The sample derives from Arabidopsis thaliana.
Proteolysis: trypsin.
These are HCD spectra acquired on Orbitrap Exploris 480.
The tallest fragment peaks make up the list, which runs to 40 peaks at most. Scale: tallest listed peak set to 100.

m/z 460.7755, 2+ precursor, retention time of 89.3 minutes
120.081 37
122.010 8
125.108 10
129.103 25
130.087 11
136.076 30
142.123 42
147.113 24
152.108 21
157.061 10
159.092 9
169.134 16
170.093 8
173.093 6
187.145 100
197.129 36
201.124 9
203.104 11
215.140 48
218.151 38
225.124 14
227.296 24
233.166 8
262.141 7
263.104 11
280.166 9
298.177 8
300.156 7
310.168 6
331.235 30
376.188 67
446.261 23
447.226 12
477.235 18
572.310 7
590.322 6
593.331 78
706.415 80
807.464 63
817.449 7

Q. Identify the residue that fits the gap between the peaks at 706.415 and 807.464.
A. Gap 101.049: threonine (T), residue mass 101.048.

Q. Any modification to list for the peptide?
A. No, nothing to report.

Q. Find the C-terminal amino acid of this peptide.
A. Lysine, symbol K.

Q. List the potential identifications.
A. LTIFDIAK
Reliability: 0.99

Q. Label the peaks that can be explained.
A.
| m/z | ion |
|---|---|
| 147.113 | y(1) |
| 218.151 | y(2) |
| 331.235 | y(3) |
| 446.261 | y(4) |
| 593.331 | y(5) |
| 706.415 | y(6) |
| 807.464 | y(7) |
| 215.140 | b(2) |
| 590.322 | b(5) |
| 129.103 | y(1)-H2O |
| 130.087 | y(1)-NH3 |
| 201.124 | y(2)-NH3 |
| 197.129 | b(2)-H2O |
| 572.310 | b(5)-H2O |
| 187.145 | a(2) |
| 263.104 | internal-FD |
| 300.156 | internal-DIA |
| 376.188 | internal-IFD |
| 447.226 | internal-FDIA |
| 477.235 | internal-TIFD |
| 120.081 | F immonium |

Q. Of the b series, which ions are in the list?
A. b2 and b5.

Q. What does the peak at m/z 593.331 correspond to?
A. At m/z 593.331 the ion is y(5), which denotes the last 5 residues (FDIAK), charge 1+.

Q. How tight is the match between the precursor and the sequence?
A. By calculation the m/z is 460.7762, which means an error of -1.5 ppm.

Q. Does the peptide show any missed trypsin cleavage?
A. It has none.